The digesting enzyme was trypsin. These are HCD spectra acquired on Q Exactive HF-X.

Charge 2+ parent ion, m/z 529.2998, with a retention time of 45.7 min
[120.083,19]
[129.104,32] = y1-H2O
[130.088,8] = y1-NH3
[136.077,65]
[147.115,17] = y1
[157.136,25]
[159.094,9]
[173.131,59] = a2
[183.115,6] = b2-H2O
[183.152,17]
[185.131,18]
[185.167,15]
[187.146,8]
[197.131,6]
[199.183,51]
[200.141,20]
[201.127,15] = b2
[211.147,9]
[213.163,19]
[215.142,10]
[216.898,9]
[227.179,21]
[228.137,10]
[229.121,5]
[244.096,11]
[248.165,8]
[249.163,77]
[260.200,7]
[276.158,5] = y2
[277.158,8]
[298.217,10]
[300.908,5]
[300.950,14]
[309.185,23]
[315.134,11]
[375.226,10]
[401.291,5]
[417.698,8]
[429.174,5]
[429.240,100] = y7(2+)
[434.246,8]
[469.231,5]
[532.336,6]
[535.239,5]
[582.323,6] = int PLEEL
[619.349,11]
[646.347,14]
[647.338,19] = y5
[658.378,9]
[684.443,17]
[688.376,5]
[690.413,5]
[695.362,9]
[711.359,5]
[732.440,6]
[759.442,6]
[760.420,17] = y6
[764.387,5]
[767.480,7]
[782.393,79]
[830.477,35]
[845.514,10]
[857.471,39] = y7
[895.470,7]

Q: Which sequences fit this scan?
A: SIPLEELEK
Probability: 90%
Another precursor seems to contribute: LIAIAAEVEK/2 at m/z 528.83, with b2 = 227.179, b3 = 298.217, y3 = 375.226, y6 = 646.347, y8 = 830.477